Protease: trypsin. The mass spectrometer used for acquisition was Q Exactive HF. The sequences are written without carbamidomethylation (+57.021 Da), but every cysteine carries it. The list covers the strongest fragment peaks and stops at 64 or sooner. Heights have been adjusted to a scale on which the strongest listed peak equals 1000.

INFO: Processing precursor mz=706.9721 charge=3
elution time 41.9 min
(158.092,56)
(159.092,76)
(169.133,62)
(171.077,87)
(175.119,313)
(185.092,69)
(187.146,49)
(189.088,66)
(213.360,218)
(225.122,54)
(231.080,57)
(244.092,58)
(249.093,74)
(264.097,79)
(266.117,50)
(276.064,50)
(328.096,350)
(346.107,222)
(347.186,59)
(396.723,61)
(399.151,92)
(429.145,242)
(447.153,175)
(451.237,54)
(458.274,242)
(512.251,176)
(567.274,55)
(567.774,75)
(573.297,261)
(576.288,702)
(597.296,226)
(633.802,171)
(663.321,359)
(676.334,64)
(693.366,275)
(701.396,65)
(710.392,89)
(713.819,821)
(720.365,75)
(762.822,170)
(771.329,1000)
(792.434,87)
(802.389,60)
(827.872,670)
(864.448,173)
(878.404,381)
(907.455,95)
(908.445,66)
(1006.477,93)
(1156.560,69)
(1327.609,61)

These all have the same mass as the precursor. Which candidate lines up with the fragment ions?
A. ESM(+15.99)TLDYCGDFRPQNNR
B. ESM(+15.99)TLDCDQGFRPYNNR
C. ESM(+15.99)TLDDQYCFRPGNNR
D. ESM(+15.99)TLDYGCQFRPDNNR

Answer: B
b and y ions that find a matching peak: 5 for A, 8 for B, 5 for C and 5 for D.

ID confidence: 0.99
Fragment matches: 158.092 = y1-NH3; 175.119 = y1; 189.088 = a2; 244.092 = DQ internal; 276.064 = DC internal; 346.107 = b3-H2O; 447.153 = b4-H2O; 567.774 = y9-NH3^2; 576.288 = y9^2; 633.802 = y10^2; 663.321 = y5; 713.819 = y11^2; 762.822 = y12-NH3^2; 771.329 = y12^2; 802.389 = y6-NH3; 827.872 = y13^2; 878.404 = y14^2; 1006.477 = y8-NH3